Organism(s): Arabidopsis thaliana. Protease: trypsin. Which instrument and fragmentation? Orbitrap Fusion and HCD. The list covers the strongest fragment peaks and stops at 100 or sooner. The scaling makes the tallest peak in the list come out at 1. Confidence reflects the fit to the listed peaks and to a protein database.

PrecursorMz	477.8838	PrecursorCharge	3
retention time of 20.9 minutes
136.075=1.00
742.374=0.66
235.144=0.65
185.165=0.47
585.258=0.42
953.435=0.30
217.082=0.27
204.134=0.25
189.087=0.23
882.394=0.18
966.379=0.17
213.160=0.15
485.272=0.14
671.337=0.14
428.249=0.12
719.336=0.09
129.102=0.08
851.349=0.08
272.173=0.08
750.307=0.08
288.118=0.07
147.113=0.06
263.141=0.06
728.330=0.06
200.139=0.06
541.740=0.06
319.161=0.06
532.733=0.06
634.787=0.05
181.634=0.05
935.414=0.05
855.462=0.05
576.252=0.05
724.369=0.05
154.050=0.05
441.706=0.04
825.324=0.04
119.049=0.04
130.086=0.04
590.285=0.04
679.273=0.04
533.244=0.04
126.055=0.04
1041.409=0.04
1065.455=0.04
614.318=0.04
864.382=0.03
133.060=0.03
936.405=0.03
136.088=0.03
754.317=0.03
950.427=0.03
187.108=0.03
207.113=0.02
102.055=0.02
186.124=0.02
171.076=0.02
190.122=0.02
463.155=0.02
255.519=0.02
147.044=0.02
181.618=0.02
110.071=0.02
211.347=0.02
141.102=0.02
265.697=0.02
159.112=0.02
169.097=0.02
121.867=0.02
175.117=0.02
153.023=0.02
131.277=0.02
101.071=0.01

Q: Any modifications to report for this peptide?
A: Negative.

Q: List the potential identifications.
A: YVSEAYERDDGK - 99%

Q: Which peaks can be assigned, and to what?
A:
147.113	y1
204.134	y2
319.161	y3
590.285	y5
719.336	y6
882.394	y7
441.706	y7 2+
953.435	y8
541.740	y9 2+
585.258	y10 2+
634.787	y11 2+
263.141	b2
129.102	y1-H2O
130.086	y1-NH3
186.124	y2-H2O
187.108	y2-NH3
864.382	y7-H2O
935.414	y8-H2O
936.405	y8-NH3
1065.455	y9-NH3
532.733	y9-H2O 2+
576.252	y10-H2O 2+
235.144	a2
189.087	internal SE-CO
217.082	internal SE
288.118	internal SEA
102.055	immonium E
136.075	immonium Y